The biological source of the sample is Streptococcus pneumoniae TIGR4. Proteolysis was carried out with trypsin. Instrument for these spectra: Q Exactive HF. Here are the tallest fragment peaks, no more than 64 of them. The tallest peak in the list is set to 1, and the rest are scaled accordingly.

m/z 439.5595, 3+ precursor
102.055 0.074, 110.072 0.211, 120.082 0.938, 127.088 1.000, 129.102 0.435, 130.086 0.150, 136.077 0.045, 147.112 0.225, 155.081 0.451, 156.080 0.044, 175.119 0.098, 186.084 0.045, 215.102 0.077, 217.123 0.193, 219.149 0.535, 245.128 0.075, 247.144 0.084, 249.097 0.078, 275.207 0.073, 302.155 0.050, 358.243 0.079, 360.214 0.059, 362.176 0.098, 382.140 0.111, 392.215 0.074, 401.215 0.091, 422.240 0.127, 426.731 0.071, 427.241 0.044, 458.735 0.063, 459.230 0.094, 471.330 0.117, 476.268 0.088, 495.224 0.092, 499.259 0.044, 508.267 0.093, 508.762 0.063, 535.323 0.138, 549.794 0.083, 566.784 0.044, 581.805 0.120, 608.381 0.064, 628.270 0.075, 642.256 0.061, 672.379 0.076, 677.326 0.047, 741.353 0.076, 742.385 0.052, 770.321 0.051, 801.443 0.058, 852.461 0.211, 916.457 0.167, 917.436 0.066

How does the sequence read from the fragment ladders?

Since the precursor at m/z 439.5595 has charge 3+, its neutral mass is 1315.657 Da.

For the y series, read from the C-terminus and start from water plus a proton (19.018):
y1 147.112: +128.094 = K
y2 275.207: +128.095 = K
y3 422.240: +147.033 = M(+15.99)
y4 535.323: +113.083 = L/I
y5 672.379: +137.056 = H
y7 916.457: +244.078 = a gap that may be D + E, or M(+15.99) + P (this step gives no order)
Interval from the last y ion to the full peptide (MH+): 400.21 = a gap (residues unknown)

b-ion ladder, read starting at the N-terminus, from a single proton (1.007):
b2 155.081: +154.074 = a gap that may be G + P (this step gives no order)
b3 302.155: +147.074 = F
b4 401.215: +99.060 = V

Sequence with mass gaps: <gap 154.074>FV<gap 244.078>HLM[Oxidation]KK. L is written for L/I.

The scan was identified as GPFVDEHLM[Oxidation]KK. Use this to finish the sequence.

Gap 154.074 -> GP (154.074)
Gap 244.078 -> DE (244.070)
The peptide's calculated mass is 1315.659 Da.

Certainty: very strong
Peak labels: {"102.055": "immonium E", "110.072": "immonium H", "120.082": "immonium F", "127.088": "a2", "129.102": "y1-H2O", "130.086": "y1-NH3", "147.112": "y1", "155.081": "b2", "215.102": "VD internal", "219.149": "FV-CO internal", "245.128": "PF internal", "247.144": "FV internal", "275.207": "y2", "302.155": "b3", "358.243": "y3-CH4SO", "392.215": "y6-H2O²⁺", "401.215": "b4", "422.240": "y3", "426.731": "y7-CH4SO²⁺", "458.735": "y7²⁺", "471.330": "y4-CH4SO", "476.268": "y8-CH4SO²⁺", "495.224": "DEHL internal", "499.259": "y8-H2O²⁺", "508.267": "y8²⁺", "535.323": "y4", "581.805": "y9²⁺", "672.379": "y5", "801.443": "y6", "852.461": "y7-CH4SO", "916.457": "y7"}